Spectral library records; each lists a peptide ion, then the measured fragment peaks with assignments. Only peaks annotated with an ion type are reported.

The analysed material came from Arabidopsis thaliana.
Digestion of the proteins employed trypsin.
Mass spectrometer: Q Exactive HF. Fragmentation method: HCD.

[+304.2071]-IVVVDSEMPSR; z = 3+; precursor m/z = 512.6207
102.056 15 imm E
104.053 8 imm M
158.093 4 y1-NH3
175.119 19 y1
185.092 6 internal PS
199.072 4 internal SE-H2O
215.103 6 internal VD
217.082 6 internal SE
245.125 6 y2-NH3
305.214 19 tag ion
314.099 8 internal DSE-H2O
332.109 5 internal DSE
342.178 27 y3-NH3
359.204 33 y3
390.304 18 a1
418.299 73 b1
473.217 4 y4-NH3
489.372 6 a2
490.245 32 y4
517.368 100 b2
588.443 5 a3
616.436 56 b3
619.287 10 y5
706.319 27 y6
715.505 4 b4
803.336 6 y7-H2O
821.346 29 y7
830.532 4 b5
920.414 8 y8
Reliability: 99%

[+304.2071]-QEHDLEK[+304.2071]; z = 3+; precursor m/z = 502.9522
102.055 11 imm E
110.072 100 imm H
243.134 7 internal LE
253.093 12 internal HD
305.214 26 tag ion
350.191 25 b3^2
407.704 56 b4^2
433.273 29 b1
451.320 55 y1
534.321 14 a2
562.314 50 b2
580.363 27 y2
693.447 15 y3
808.474 11 y4
Reliability: 99%

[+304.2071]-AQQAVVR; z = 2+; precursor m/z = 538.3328
101.071 8 imm Q
112.087 10 imm R-NH3
158.092 15 y1-NH3
175.119 100 y1
257.161 11 y2-NH3
305.214 13 tag ion
348.257 7 a1
376.251 14 b1
504.310 16 b2
632.369 19 b3
703.406 32 b4
802.473 15 b5
Reliability: 99%